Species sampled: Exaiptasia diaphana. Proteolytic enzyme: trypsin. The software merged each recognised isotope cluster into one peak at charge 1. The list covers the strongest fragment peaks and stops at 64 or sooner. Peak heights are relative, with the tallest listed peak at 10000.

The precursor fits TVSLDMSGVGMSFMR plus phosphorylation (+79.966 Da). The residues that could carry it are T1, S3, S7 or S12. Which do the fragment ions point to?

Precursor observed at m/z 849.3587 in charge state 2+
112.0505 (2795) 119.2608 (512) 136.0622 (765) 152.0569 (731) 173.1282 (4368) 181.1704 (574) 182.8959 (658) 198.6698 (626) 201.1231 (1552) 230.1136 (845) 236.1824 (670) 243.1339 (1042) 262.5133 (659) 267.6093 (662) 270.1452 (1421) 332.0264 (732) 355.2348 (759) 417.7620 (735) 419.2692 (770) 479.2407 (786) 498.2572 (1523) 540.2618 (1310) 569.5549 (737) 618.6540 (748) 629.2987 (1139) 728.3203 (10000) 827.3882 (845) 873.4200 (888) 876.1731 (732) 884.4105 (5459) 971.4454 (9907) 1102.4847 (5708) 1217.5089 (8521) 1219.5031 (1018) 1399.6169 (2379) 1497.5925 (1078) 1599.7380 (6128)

S3 carries the modification: TVS(+79.97)LDMSGVGMSFMR. The fragment evidence, b2 at 201.1231 and y13 at 1497.5925, agrees with S3 but not with T1. S3 fits y9 at 971.4454, y10 at 1102.4847 and y11 at 1217.5089; the alternative, S7, fails to. There is a fit between y6 at 728.3203, y9 at 971.4454 and y11 at 1217.5089 and S3, and none between y6 at 728.3203, y9 at 971.4454 and y11 at 1217.5089 and S12.

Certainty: very strong
Annotation: 173.1282 = a2; 201.1231 = b2; 270.1452 = b3-98; 498.2572 = b5-98; 540.2618 = y4; 629.2987 = b6-98; 728.3203 = y6; 827.3882 = y7; 884.4105 = y8; 971.4454 = y9; 1102.4847 = y10; 1217.5089 = y11; 1399.6169 = y13-98; 1497.5925 = y13